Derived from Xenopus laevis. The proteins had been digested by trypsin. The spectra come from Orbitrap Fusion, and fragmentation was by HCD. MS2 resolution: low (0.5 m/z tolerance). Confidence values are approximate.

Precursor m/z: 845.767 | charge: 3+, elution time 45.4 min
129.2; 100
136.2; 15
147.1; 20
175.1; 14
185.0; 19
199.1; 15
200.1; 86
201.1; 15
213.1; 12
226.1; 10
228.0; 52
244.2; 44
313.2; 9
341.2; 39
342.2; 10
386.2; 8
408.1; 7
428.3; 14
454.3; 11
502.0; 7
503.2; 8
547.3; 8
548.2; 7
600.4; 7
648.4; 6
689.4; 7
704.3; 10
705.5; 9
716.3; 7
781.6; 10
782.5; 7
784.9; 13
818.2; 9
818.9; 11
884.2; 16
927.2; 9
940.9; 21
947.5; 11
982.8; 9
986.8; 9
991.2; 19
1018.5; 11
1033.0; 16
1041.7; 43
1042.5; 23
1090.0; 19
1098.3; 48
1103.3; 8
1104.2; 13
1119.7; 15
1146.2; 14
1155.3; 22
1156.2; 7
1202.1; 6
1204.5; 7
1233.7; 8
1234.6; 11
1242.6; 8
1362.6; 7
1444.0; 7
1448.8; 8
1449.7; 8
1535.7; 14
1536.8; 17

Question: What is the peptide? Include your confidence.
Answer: NILITTNMVSSQNTANESNSLKR
Estimated confidence: confident, 99%

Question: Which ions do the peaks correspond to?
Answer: 200.1 [a2+], 228.0 [b2+], 1098.3 [y20++], 1041.7 [y19++], 341.2 [b3+], 940.9 [y17++], 991.2 [y18++], 1119.7 [y10+], 175.1 [y1+], 1535.7 [y14+], 1018.5 [y9+], 454.3 [b4+], 947.5 [y8+], 704.3 [y6+], 818.2 [y15++], 313.2 [a3+], 1448.8 [y13+], 1233.7 [y11+], 1449.7 [y13+ isotope], 503.2 [y4+], 600.4 [y5-NH3+], 1202.1 [y22-H2O++]

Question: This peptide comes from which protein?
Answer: Transcription initiation factor TFIID subunit 9B (XELAEV_18042294mg, A0A974C3T5), residues 244 to 266; the same sequence is also encoded elsewhere (other genes: 1).

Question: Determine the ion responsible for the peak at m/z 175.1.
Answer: m/z 175.1 corresponds to y1+, i.e. the last residue (R), charge 1+.

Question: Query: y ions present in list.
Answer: y1, y4, y6, y8, y9, y10, y11, y13, y14, y15, y17, y18, y19 and y20.